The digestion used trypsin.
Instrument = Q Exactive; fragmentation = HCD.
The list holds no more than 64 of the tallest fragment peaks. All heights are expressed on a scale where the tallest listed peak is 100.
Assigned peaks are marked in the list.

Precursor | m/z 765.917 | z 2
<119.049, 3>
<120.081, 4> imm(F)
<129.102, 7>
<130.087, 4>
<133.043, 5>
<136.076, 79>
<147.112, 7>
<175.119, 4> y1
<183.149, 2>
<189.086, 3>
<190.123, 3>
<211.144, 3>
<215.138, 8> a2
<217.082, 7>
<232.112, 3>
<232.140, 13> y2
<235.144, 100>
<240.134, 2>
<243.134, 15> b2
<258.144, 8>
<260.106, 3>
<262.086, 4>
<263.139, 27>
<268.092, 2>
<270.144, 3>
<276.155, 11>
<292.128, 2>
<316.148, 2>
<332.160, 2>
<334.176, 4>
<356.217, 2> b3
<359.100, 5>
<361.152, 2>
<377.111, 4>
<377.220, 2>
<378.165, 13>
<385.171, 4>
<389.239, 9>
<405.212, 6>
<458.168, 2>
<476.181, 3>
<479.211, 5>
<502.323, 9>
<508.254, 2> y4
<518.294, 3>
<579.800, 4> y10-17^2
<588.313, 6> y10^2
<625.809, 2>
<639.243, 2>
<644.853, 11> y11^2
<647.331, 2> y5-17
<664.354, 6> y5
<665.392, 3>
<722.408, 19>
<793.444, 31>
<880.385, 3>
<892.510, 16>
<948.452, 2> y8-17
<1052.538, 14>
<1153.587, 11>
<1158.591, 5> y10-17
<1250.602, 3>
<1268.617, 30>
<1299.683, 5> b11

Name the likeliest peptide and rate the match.
LELPIVSDRFEGR [99%]
Apparently also in the isolation window: YVDTC(+57.02)VAGYLIEK/2 at m/z 765.88, with y1 = 147.112, b2 = 263.139, y2 = 276.155, b3 = 378.165, y3 = 389.239, b4 = 479.211, y4 = 502.323, b5 = 639.243, y6 = 722.408, y7 = 793.444, y8 = 892.510, y9 = 1052.538, y10 = 1153.587, y11 = 1268.617